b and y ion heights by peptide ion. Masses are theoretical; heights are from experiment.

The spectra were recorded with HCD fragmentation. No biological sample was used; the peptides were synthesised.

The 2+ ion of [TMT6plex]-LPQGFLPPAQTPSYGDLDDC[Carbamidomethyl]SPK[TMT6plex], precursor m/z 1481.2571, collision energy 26
BEGIN PEAKS
(343.254 26) <b1>
(376.276 3) <y1>
(473.328 18) <y2>
(560.361 4) <y3>
(568.366 5) <b3>
(720.391 23) <y4>
(772.456 19) <b5>
(835.418 15) <y5>
(885.540 100) <b6>
(950.445 4) <y6>
(982.592 4) <b7>
(1038.991 25) <y17++>
(1063.529 13) <y7>
(1150.682 5) <b9>
(1235.578 5) <y9>
(1278.741 8) <b10>
(1310.134 15) <y22++>
(1379.788 8) <b11>
(1582.726 7) <y12>
END PEAKS

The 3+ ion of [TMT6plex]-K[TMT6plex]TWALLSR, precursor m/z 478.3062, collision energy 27
BEGIN PEAKS
(175.119 87) <y1>
(262.151 4) <y2>
(294.218 36) <b1++>
(344.742 31) <b2++>
(375.235 5) <y3>
(437.781 35) <b3++>
(473.300 80) <b4++>
(488.319 17) <y4>
(529.842 95) <b5++>
(559.356 26) <y5>
(586.384 100) <b6++>
(629.900 65) <b7++>
(745.436 11) <y6>
(846.483 12) <y7>
END PEAKS

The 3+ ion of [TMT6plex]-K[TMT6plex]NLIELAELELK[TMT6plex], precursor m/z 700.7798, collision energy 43
BEGIN PEAKS
(294.218 4) <b1++>
(351.239 21) <b2++>
(376.276 38) <y1>
(407.781 49) <b3++>
(464.323 35) <b4++>
(489.360 30) <y2>
(528.845 100) <b5++>
(585.387 39) <b6++>
(587.428 3) <b1>
(618.402 27) <y3>
(620.905 26) <b7++>
(685.426 23) <b8++>
(701.471 8) <b2>
(731.486 16) <y4>
(741.968 3) <b9++>
(806.490 3) <b10++>
(814.555 7) <b3>
(860.529 9) <y5>
(927.639 4) <b4>
(931.566 10) <y6>
(1044.650 4) <y7>
(1056.682 7) <b5>
(1169.766 2) <b6>
(1173.693 3) <y8>
(1240.803 2) <b7>
(1369.846 1) <b8>
END PEAKS

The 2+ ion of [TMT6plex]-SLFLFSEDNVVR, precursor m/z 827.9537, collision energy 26
BEGIN PEAKS
(175.119 49) <y1>
(274.187 6) <y2>
(317.202 26) <b1>
(430.286 28) <b2>
(487.299 100) <y4>
(577.355 36) <b3>
(602.326 14) <y5>
(690.439 39) <b4>
(837.507 29) <b5>
(924.539 8) <b6>
(965.469 28) <y8>
(1053.582 16) <b7>
(1078.553 25) <y9>
(1168.609 75) <b8>
(1225.621 30) <y10>
(1282.652 12) <b9>
(1338.705 19) <y11>
(1381.720 18) <b10>
(1480.788 24) <b11>
END PEAKS

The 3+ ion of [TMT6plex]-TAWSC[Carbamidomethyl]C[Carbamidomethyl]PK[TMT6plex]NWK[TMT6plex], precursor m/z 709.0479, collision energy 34
BEGIN PEAKS
(331.218 74) <b1>
(376.276 100) <y1>
(402.255 90) <b2>
(562.355 54) <y2>
(565.858 76) <y5++>
(588.334 46) <b3>
(645.873 28) <y6++>
(675.366 31) <b4>
(676.398 55) <y3>
(725.373 33) <b8++>
(725.889 44) <y7++>
(769.405 54) <y8++>
(782.394 32) <b9++>
(835.397 23) <b5>
(862.444 49) <y9++>
(897.963 59) <y10++>
(995.428 23) <b6>
(1130.709 18) <y5>
END PEAKS

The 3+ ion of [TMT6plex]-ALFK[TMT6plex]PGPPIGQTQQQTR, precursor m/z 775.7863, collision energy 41
BEGIN PEAKS
(175.119 31) <y1>
(276.167 9) <y2>
(301.207 83) <b1>
(404.225 8) <y3>
(414.291 84) <b2>
(459.812 99) <b4++>
(508.339 5) <b5++>
(532.284 9) <y4>
(536.850 100) <b6++>
(561.360 53) <b3>
(578.807 4) <y10++>
(585.376 8) <b7++>
(627.333 16) <y11++>
(660.342 8) <y5>
(690.444 17) <b9++>
(704.371 3) <y13++>
(718.955 10) <b10++>
(782.984 9) <b11++>
(833.508 4) <b12++>
(883.000 5) <y14++>
(889.449 5) <y7>
(918.618 16) <b4>
(946.470 30) <y8>
(1013.076 3) <y16++>
(1059.554 10) <y9>
(1072.692 5) <b6>
(1156.607 29) <y10>
(1253.660 14) <y11>
(1310.681 9) <y12>
(1407.734 37) <y13>
END PEAKS

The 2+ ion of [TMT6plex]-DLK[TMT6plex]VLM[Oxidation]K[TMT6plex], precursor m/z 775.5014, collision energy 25
BEGIN PEAKS
(345.197 10) <b1>
(376.276 13) <y1>
(458.281 3) <b2>
(523.311 6) <y2>
(603.406 100) <y6++>
(636.395 5) <y3>
(735.464 8) <y4>
(815.539 8) <b3>
(914.608 10) <b4>
(1027.692 4) <b5>
(1174.727 7) <b6>
(1205.806 4) <y6>
END PEAKS

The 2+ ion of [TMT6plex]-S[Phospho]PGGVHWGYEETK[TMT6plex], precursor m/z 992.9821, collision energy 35
BEGIN PEAKS
(376.276 52) <y1>
(397.169 66) <b1>
(477.323 49) <y2>
(551.243 7) <b3>
(606.366 31) <y3>
(608.264 6) <b4>
(639.819 22) <y8++>
(707.333 7) <b5>
(735.409 24) <y4>
(794.901 36) <y12++>
(844.392 6) <b6>
(898.472 24) <y5>
(955.493 100) <y6>
(1141.573 63) <y7>
(1278.632 32) <y8>
(1434.721 7) <y10>
(1491.743 5) <y11>
(1588.796 23) <y12>
END PEAKS

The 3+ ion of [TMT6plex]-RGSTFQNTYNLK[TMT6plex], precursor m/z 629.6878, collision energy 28
BEGIN PEAKS
(193.639 2) <b1++>
(222.150 1) <b2++>
(302.205 3) <y3++>
(316.190 3) <b4++>
(376.276 67) <y1>
(383.737 4) <y4++>
(386.271 3) <b1>
(389.724 6) <b5++>
(434.260 2) <y5++>
(453.753 39) <b6++>
(489.360 45) <y2>
(510.775 62) <b7++>
(561.299 97) <b8++>
(603.403 100) <y3>
(628.845 27) <y8++>
(631.372 2) <b4>
(642.830 52) <b9++>
(699.852 50) <b10++>
(756.394 12) <b11++>
(766.466 41) <y4>
(778.441 7) <b5>
(867.514 21) <y5>
(906.500 8) <b6>
(981.557 9) <y6>
(1020.542 6) <b7>
(1121.590 6) <b8>
(1284.653 2) <b9>
END PEAKS

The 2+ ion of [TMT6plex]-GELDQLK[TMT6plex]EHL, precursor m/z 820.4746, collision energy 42
BEGIN PEAKS
(269.161 27) <y2>
(287.192 17) <b1>
(398.203 5) <y3>
(416.234 51) <b2>
(529.318 15) <b3>
(612.861 1) <y8++>
(621.877 18) <b7++>
(644.345 100) <b4>
(686.398 21) <b8++>
(754.927 6) <b9++>
(755.461 21) <y4>
(772.404 46) <b5>
(868.545 7) <y5>
(885.488 24) <b6>
(996.604 9) <y6>
(1111.631 6) <y7>
(1224.715 2) <y8>
(1242.746 2) <b7>
(1353.758 3) <y9>
END PEAKS

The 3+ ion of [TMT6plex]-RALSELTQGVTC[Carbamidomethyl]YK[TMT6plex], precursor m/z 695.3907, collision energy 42
BEGIN PEAKS
(193.639 2) <b1++>
(329.216 6) <b4++>
(350.189 5) <y3++>
(376.276 100) <y1>
(386.271 12) <b1>
(393.737 69) <b5++>
(450.279 25) <b6++>
(457.308 4) <b2>
(500.803 22) <b7++>
(539.339 79) <y2>
(564.832 20) <b8++>
(570.393 4) <b3>
(593.343 27) <b9++>
(657.424 7) <b4>
(699.370 35) <y3>
(786.467 36) <b5>
(800.417 53) <y4>
(899.551 11) <b6>
(956.507 13) <y6>
(1000.599 7) <b7>
(1185.679 9) <b9>
END PEAKS

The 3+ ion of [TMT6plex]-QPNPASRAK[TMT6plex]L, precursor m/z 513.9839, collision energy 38
BEGIN PEAKS
(132.102 2) <y1>
(358.229 100) <b1>
(358.753 4) <y4++>
(402.269 3) <y5++>
(455.282 3) <b2>
(486.314 12) <y7++>
(489.360 17) <y2>
(490.777 9) <b7++>
(526.296 2) <b8++>
(543.335 4) <y8++>
(560.397 29) <y3>
(569.324 66) <b3>
(591.861 100) <y9++>
(666.377 2) <b4>
(737.414 5) <b5>
(824.446 2) <b6>
(971.620 7) <y7>
(1182.716 7) <y9>
END PEAKS

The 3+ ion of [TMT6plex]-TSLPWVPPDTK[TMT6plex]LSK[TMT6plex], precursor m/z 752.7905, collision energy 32
BEGIN PEAKS
(331.218 4) <b1>
(376.276 4) <y1>
(418.250 9) <b2>
(463.308 2) <y2>
(517.852 44) <y5++>
(531.334 33) <b3>
(575.366 2) <y6++>
(576.392 2) <y3>
(623.892 2) <y7++>
(672.419 100) <y8++>
(721.953 9) <y9++>
(814.466 20) <b5>
(840.990 2) <b11++>
(863.519 33) <y11++>
(897.532 2) <b12++>
(913.534 38) <b6>
(1222.667 7) <b9>
(1246.777 7) <y7>
(1343.830 22) <y8>
END PEAKS

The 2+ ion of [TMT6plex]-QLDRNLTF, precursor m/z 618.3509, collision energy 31
BEGIN PEAKS
(166.086 21) <y1>
(267.134 42) <y2>
(358.229 34) <b1>
(371.724 31) <b4++>
(428.746 32) <b5++>
(485.288 32) <b6++>
(535.811 100) <b7++>
(586.340 85) <b3>
(650.362 84) <y5>
(742.441 6) <b4>
(765.389 15) <y6>
(856.484 5) <b5>
(878.473 44) <y7>
(969.568 6) <b6>
END PEAKS